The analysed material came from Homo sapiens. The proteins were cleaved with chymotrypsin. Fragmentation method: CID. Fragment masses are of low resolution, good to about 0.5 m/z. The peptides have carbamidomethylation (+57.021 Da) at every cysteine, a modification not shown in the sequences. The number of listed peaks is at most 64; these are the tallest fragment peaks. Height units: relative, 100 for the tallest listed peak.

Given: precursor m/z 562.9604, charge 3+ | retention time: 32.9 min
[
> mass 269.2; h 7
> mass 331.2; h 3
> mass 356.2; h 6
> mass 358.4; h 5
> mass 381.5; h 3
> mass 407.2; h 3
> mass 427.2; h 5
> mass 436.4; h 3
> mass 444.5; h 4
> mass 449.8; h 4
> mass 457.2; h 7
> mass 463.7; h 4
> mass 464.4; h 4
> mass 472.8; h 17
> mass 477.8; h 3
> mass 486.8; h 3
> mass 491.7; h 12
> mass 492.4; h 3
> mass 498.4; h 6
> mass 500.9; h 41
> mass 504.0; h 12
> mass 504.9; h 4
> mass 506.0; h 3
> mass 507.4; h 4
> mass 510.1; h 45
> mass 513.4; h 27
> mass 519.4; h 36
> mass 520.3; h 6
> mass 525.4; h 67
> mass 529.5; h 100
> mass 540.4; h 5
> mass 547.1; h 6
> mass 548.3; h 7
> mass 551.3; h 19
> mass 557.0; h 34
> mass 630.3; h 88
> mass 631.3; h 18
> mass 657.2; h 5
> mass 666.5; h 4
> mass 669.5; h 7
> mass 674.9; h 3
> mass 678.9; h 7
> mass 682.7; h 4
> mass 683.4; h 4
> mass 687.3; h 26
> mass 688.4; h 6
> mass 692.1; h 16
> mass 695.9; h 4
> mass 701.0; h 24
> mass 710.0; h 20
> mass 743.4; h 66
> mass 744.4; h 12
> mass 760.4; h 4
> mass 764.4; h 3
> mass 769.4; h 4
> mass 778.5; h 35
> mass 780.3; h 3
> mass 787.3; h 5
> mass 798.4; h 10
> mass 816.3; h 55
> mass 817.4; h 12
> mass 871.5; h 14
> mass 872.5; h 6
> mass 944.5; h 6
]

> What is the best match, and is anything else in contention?
SSRIGEIKEETTSHL
Match confidence: confident, 99%

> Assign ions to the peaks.
269.2 y2 | 356.2 y3 | 457.2 y4 | 687.3 y6 | 816.3 y7 | 944.5 y8 | 472.8 y8^2 | 529.5 y9^2 | 678.9 y12^2 | 331.2 b3 | 630.3 b6 | 743.4 b7 | 871.5 b8 | 436.4 b8^2 | 500.9 b9^2 | 710.0 b13^2 | 778.5 b14^2 | 519.4 b14^3 | 798.4 y7-H2O | 491.7 b9-H2O^2 | 701.0 b13-H2O^2 | 557.0 precursor-H2O^3 | 631.3 b6 isotope | 688.4 y6 isotope | 744.4 b7 isotope | 817.4 y7 isotope | 872.5 b8 isotope

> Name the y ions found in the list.
y2, y3, y4, y6, y7, y8, y9 and y12.